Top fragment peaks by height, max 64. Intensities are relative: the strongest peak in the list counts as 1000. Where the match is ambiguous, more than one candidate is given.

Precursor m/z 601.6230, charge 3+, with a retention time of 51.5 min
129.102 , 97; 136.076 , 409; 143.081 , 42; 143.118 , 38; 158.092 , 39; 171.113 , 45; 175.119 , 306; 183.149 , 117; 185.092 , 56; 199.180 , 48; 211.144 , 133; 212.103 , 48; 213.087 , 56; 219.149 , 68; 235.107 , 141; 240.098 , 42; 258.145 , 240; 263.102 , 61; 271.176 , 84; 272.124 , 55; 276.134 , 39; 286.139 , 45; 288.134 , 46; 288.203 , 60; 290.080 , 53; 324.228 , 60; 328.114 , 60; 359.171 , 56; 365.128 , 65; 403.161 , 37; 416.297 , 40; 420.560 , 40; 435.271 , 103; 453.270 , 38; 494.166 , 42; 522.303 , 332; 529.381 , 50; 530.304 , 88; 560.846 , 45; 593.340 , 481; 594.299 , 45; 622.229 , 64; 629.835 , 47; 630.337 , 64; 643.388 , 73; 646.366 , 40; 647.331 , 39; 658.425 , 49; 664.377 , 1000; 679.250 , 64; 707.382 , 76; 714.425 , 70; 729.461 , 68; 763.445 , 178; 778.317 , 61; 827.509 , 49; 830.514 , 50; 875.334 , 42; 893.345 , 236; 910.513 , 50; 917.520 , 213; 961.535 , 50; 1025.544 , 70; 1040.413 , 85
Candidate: FGC[+57.0215]EQGVDFVAASFIR
Certainty: near certain
Elemental formula: C81H119N21O24S | Monoisotopic mass: 1801.8458 Da | Precursor mass error: +0.8 ppm | Matched intensity: 57% | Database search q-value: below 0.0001 | Protein match: Pyruvate kinase (pykF, B6EM22) | Location: 180-195
Ion assignments:
mz,ion
664.377,y6
593.340,y5
522.303,y4
175.119,y1
893.345,b8
763.445,y7
235.107,int. SF
435.271,y3
1040.413,b9
271.176,y2-NH3
1025.544,y9
365.128,b3
679.250,b6
622.229,b5
263.102,int. DF
778.317,b7
288.203,y2
272.124,int. GVD
290.080,int. C[+57.0215]E
910.513,y8
171.113,int. VA
143.081,int. AA
494.166,b4
875.334,b8-H2O
646.366,y6-H2O
158.092,y1-NH3
143.118,int. VA-CO

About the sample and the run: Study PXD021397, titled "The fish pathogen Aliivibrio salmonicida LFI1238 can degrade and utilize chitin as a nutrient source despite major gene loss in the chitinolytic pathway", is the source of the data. The sample comes from Aliivibrio salmonicida LFI1238. Sample details: strain: LFI1238; medium: minimal medium with 1% beta-chitin as sole carbon source; time: mid-exponential phase. Digestion was done with trypsin. The instrument was Q Exactive, and the fragmentation method was HCD.